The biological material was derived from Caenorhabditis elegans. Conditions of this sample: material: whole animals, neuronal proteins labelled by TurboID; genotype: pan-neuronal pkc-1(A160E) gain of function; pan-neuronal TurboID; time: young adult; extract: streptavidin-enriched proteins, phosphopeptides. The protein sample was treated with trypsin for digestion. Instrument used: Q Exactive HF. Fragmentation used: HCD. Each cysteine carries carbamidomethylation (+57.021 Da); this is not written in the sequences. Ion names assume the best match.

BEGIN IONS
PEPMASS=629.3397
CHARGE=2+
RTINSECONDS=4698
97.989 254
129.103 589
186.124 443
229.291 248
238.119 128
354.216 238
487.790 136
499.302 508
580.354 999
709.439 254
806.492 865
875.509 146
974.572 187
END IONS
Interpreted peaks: y4+ 499.302, y6+ 709.439, y7+ 806.492, b2+ 186.124, y8-H3PO4+ 875.509, y9-H3PO4+ 974.572, y9-H3PO4++ 487.790, b4-H3PO4+ 354.216, prec-H3PO4++ 580.354
Best match: GKVS[+79.9663]PPIPQVR
Assignment confidence: 99%
PTMs: phosphorylation on S4
Share of listed intensity explained: 76%
Bonds covered: 4 of 10
From protein: AO13 ankyrin (unc-44, Q17343)
Precursor neutral mass: 1256.665 Da